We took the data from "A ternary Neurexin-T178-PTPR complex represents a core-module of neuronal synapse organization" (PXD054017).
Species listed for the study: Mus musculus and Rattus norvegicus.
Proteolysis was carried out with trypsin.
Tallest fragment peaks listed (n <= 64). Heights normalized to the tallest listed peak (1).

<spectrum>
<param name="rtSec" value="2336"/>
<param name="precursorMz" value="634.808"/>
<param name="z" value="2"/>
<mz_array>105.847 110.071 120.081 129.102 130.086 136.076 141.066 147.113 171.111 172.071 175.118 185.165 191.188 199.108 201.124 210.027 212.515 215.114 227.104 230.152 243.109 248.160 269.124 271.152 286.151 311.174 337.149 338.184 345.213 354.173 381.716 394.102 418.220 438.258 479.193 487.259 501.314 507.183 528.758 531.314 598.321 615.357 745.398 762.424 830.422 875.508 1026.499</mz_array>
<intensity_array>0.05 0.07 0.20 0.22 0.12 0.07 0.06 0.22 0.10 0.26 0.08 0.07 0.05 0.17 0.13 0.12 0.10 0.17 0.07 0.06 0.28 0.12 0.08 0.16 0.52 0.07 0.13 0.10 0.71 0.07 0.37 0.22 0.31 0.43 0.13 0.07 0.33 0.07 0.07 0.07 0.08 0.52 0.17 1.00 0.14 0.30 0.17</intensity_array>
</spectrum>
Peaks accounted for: y(1) +K at 147.113 | y(2) +T at 248.160 | y(3) +P at 345.213 | y(4) +R at 501.314 | y(5) +N at 615.357 | y(6) +F at 762.424 | y(6)^2 at 381.716 | y(7) +L at 875.508 | y(7)^2 at 438.258 | y(8) +C(triox) at 1026.499 | b(3) +GGG at 172.071 | b(4) +A at 243.109 | b(5) +C(triox) at 394.102 | b(6) +L at 507.183 | y(1)-H2O at 129.102 | y(1)-NH3 at 130.086 | y(2)-H2O at 230.152 | y(6)-NH3 at 745.398 | a(4) at 215.114 | a(6) at 479.193 | internal-PT-CO at 171.111 | internal-PT at 199.108 | internal-NR at 271.152 | internal-FNR at 418.220 | immonium F at 120.081
Top candidate: GGGAC(triox)LFNRPTK
Confidence: 90%
Formula: C52H85N17O18S; Share of listed intensity explained: 75%; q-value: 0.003; Precursor neutral mass: 1267.601 Da; Order not shown by the fragments: none